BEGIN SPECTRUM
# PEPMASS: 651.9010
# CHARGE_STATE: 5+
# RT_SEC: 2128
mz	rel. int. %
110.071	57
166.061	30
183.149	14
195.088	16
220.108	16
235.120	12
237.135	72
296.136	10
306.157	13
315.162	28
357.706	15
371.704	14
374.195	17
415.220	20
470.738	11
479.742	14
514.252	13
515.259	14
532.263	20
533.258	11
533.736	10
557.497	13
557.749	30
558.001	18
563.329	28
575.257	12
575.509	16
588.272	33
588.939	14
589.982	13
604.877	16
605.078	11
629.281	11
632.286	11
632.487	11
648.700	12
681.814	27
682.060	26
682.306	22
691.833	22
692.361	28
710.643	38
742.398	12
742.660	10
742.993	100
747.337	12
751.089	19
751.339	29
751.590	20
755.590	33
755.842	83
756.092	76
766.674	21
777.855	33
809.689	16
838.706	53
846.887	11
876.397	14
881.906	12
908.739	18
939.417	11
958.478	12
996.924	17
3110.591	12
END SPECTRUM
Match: VHHGTPLSEAPHDDAHGN[+0.9840]FQYDHEAFLGR
Match confidence: strong, 95%
Modified residues: deamidation on N18
Formula: C143H199N43O46
Explained intensity: 54%
Bonds covered: 16 of 28
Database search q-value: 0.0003
Precursor neutral mass: 3254.469 Da
Residues whose order the peaks leave open: V1-H2, G4-T5, A15-H16, G17-N18, F19-D22, H23-E24, A25-R29
Matched peaks: Imm-H 110.071 | int(HG) 195.088 | int(PH) 235.120 | b(2) 237.135 | int(HGT) 296.136 | b(6)-H2O^2 306.157 | b(6)^2 315.162 | b(7)^2 371.704 | b(3) 374.195 | b(8)^2 415.220 | b(9)-H2O^2 470.738 | b(9)^2 479.742 | b(5)-H2O 514.252 | b(10)^2 515.259 | b(5) 532.263 | y(5) 563.329 | y(15)^3 588.272 | y(11)^2 691.833 | y(18)^3 710.643 | b(7) 742.398 | y(19)^3 742.993 | b(14)^2 747.337 | y(20)^3 766.674 | y(13)^2 777.855 | b(22)^3 809.689 | y(22)^3 838.706 | y(23)^3 876.397 | y(15)^2 881.906 | y(24)^3 908.739 | y(16)^2 939.417 | b(9) 958.478 | y(17)^2 996.924

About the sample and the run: The specimen is from Mus musculus. Recorded for this sample: material: primary myoblasts; genotype: floxed control (Tnf flox); time: 2 days differentiation; extract: cytoplasmic protein fraction. The protease here was trypsin. Instrument: Orbitrap Exploris 480, HCD.